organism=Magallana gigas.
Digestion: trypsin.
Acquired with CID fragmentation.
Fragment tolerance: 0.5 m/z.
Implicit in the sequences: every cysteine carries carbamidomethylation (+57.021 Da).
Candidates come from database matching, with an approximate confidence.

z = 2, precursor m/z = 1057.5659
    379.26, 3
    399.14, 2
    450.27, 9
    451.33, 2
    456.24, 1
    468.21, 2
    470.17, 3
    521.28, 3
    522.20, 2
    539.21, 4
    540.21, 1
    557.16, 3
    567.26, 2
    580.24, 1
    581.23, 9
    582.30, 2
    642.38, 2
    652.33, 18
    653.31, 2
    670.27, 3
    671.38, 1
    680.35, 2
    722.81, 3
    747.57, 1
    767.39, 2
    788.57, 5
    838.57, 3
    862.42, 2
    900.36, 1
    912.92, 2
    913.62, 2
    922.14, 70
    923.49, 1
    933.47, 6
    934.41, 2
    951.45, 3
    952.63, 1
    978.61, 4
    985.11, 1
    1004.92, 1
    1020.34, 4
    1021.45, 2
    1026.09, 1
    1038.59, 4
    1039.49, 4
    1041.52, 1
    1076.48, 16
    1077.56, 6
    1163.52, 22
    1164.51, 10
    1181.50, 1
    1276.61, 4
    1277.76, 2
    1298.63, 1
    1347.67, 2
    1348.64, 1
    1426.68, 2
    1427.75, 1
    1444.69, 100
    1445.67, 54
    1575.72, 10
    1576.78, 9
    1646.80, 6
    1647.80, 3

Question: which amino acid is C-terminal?
Lysine, written K.

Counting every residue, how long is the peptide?
21 amino acid residues.

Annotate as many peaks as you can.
{"y10": 1076.48, "y11 +S": 1163.52, "y12 +L": 1276.61, "y14 +PA": 1444.69, "y14²⁺": 722.81, "y15 +M": 1575.72, "y15²⁺": 788.57, "y16 +A": 1646.80, "y18²⁺ +PV": 922.14, "y19²⁺ +I": 978.61, "b5": 468.21, "b6 +A": 539.21, "b7 +M": 670.27, "b9 +PA": 838.57, "b10 +L": 951.45, "b11 +S": 1038.59, "y14-H2O": 1426.68, "b5-H2O": 450.27, "b6-H2O": 521.28, "b7-H2O": 652.33, "b10-H2O": 933.47, "b11-H2O": 1020.34, "b5-H2O 13C": 451.33, "b6 13C": 540.21, "b7 13C": 671.38, "b10-H2O 13C": 934.41, "b10 13C": 952.63, "b11-H2O 13C": 1021.45, "y10 13C": 1077.56, "y11 13C": 1164.51, "y12 13C": 1277.76, "y14 13C": 1445.67, "y15 13C": 1576.78, "y16 13C": 1647.80}

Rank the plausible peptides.
ASIPVAMPALSPTMTEGTIVK
P(correct): 99%

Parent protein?
Dihydrolipoamide acetyltransferase component of pyruvate dehydrogenase complex (A0A8W8NHE3), residues 48 to 68; the same sequence is also encoded elsewhere (other genes: 1).